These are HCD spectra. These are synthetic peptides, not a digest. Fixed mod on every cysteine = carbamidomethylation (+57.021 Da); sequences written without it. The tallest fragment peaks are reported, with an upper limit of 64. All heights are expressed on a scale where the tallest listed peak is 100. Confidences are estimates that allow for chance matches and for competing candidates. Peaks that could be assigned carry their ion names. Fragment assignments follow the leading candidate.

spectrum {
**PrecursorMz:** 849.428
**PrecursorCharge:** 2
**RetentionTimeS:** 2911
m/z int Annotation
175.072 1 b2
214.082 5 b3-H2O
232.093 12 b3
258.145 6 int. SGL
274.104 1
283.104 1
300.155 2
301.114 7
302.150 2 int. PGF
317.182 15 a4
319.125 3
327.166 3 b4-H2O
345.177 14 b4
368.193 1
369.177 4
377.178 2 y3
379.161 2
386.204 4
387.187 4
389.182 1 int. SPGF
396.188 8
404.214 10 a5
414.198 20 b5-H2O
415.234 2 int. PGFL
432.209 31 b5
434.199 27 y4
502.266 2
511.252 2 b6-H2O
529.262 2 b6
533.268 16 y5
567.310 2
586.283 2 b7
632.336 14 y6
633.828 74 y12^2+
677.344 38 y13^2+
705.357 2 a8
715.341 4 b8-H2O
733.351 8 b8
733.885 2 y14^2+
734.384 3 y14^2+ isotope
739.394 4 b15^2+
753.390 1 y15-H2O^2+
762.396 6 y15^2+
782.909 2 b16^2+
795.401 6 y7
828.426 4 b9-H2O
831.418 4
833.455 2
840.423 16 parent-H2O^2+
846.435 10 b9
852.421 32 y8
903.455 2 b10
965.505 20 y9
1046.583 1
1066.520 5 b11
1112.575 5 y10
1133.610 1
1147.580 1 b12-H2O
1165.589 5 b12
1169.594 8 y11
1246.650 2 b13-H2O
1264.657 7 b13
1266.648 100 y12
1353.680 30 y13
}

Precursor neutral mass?
The calculation (m/z − 1.00728) × 2 returns 1696.841 Da.

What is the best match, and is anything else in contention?
SSGLSPGFLGYVVGRSD, almost certain, 99%

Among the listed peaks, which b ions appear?
b2, b3, b4, b5, b6, b7, b8, b9, b10, b11, b12, b13, b15 and b16.

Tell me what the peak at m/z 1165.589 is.
m/z 1165.589: b12, the first 12 residues (SSGLSPGFLGYV), charge 1+.

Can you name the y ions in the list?
y3, y4, y5, y6, y7, y8, y9, y10, y11, y12, y13, y14 and y15.

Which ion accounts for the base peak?
m/z 1266.648: y12, the last 12 residues (PGFLGYVVGRSD), charge 1+.